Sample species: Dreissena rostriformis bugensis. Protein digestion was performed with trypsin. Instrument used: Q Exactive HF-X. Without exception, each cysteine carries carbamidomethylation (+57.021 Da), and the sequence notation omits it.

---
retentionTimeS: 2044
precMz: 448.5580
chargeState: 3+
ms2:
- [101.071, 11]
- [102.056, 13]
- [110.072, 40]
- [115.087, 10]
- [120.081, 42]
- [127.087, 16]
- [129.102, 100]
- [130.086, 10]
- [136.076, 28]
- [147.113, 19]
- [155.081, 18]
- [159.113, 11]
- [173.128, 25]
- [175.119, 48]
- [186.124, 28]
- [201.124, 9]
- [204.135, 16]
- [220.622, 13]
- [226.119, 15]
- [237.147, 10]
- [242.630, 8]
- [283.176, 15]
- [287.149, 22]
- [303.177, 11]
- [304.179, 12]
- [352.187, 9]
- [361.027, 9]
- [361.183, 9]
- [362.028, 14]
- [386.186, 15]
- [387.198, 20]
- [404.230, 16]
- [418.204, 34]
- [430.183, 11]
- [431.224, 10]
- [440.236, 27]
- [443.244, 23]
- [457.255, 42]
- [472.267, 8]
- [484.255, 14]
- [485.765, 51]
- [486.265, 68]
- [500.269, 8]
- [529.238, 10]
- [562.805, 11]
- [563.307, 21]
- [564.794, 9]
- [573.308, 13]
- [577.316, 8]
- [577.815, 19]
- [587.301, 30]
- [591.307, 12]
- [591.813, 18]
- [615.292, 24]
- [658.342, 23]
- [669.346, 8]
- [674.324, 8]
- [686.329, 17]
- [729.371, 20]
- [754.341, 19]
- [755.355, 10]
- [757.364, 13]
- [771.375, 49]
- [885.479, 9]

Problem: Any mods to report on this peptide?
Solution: No, none.

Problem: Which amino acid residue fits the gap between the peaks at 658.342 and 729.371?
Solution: That is a gap of 71.029, so it matches alanine (A) (residue mass 71.037).

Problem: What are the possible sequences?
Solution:
  TREPMAAFHQR - very strong

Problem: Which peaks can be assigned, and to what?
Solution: 175.12 y_1+, 303.18 y_2+, 440.24 y_3+, 220.62 y_3++, 587.30 y_4+, 658.34 y_5+, 729.37 y_6+, 387.20 b_3+, 484.26 b_4+, 242.63 b_4++, 615.29 b_5+, 686.33 b_6+, 757.36 b_7+, 101.07 imm(Q), 102.06 imm(E), 110.07 imm(H), 120.08 imm(F)

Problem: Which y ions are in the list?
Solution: y1, y2, y3, y4, y5 and y6.

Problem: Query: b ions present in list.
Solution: b3, b4, b5, b6 and b7.

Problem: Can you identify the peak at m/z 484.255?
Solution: That peak, m/z 484.255, is b_4+: the first 4 residues (TREP), charge 1+.